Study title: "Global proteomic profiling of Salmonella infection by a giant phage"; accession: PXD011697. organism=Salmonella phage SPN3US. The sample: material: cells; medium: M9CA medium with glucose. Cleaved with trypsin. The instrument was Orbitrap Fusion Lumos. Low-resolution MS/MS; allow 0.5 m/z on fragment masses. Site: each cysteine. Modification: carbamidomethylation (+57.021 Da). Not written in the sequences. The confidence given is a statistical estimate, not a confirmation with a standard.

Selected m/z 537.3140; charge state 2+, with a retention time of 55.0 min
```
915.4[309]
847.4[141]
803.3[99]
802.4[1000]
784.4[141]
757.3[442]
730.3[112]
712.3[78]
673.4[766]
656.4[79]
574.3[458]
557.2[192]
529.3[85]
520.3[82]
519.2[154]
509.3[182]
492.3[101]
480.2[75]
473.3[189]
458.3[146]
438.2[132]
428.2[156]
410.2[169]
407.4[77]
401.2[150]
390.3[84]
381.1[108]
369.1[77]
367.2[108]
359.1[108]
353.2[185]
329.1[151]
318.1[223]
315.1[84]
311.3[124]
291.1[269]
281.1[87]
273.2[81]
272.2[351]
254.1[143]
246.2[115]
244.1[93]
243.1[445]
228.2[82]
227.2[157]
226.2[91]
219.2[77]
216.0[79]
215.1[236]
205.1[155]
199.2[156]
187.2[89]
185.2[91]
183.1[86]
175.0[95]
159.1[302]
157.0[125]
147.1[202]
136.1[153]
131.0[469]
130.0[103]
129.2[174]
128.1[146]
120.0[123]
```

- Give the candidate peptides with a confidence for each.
  SAIEVTNLVK, probability 99%

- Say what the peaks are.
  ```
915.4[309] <y_8>
847.4[141] <unassigned>
803.3[99] <y_7 isotope>
802.4[1000] <y_7>
784.4[141] <y_7-18>
757.3[442] <unassigned>
730.3[112] <unassigned>
712.3[78] <unassigned>
673.4[766] <y_6>
656.4[79] <y_6-17>
574.3[458] <y_5>
557.2[192] <unassigned>
529.3[85] <unassigned>
520.3[82] <unassigned>
519.2[154] <unassigned>
509.3[182] <unassigned>
492.3[101] <unassigned>
480.2[75] <unassigned>
473.3[189] <y_4>
458.3[146] <y_8^2>
438.2[132] <unassigned>
428.2[156] <unassigned>
410.2[169] <unassigned>
407.4[77] <unassigned>
401.2[150] <b_4>
390.3[84] <unassigned>
381.1[108] <unassigned>
369.1[77] <unassigned>
367.2[108] <unassigned>
359.1[108] <unassigned>
353.2[185] <unassigned>
329.1[151] <unassigned>
318.1[223] <unassigned>
315.1[84] <unassigned>
311.3[124] <unassigned>
291.1[269] <unassigned>
281.1[87] <unassigned>
273.2[81] <unassigned>
272.2[351] <b_3>
254.1[143] <b_3-18>
246.2[115] <y_2>
244.1[93] <unassigned>
243.1[445] <unassigned>
228.2[82] <unassigned>
227.2[157] <unassigned>
226.2[91] <unassigned>
219.2[77] <unassigned>
216.0[79] <unassigned>
215.1[236] <unassigned>
205.1[155] <unassigned>
199.2[156] <unassigned>
187.2[89] <unassigned>
185.2[91] <unassigned>
183.1[86] <unassigned>
175.0[95] <unassigned>
159.1[302] <b_2>
157.0[125] <unassigned>
147.1[202] <y_1>
136.1[153] <unassigned>
131.0[469] <a_2>
130.0[103] <unassigned>
129.2[174] <y_1-18>
128.1[146] <unassigned>
120.0[123] <unassigned>
```

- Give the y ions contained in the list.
  y1, y2, y4, y5, y6, y7 and y8.

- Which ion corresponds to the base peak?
  m/z 802.4, ion y_7, the last 7 residues (EVTNLVK), charge 1+.

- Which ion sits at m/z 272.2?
  The signal at m/z 272.2 is annotated b_3: the first 3 residues (SAI), charge 1+.

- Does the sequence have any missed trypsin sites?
  The peptide contains none.